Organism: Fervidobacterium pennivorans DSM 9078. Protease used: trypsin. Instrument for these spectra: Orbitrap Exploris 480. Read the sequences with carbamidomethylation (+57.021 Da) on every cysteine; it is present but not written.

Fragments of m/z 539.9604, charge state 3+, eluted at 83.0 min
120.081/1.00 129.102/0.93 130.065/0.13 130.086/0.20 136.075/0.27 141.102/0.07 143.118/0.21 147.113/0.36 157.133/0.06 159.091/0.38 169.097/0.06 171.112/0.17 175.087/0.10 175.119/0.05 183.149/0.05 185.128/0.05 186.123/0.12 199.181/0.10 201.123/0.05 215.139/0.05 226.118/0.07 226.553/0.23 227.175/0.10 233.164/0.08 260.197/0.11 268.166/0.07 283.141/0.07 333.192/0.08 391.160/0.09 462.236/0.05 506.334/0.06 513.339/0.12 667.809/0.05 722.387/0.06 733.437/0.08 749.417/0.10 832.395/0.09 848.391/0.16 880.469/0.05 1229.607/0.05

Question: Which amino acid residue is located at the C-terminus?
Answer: Lysine, symbol K.

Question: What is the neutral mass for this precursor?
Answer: Applying (m/z − 1.00728) × 3 yields 1616.859 Da.

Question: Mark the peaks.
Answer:
  147.11 y1 +K
  260.20 y2 +I
  506.33 y4 +FV
  749.42 y6 +NE
  1229.61 y10
  722.39 b6
  129.10 y1-H2O
  130.09 y1-NH3
  186.12 b3-H2O++
  233.16 a2
  333.19 int(FKG)
  391.16 int(FNE)
  462.24 int(FKGE)
  120.08 immonium F

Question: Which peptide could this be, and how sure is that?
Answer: IFKGEFFNEFVIK [99%]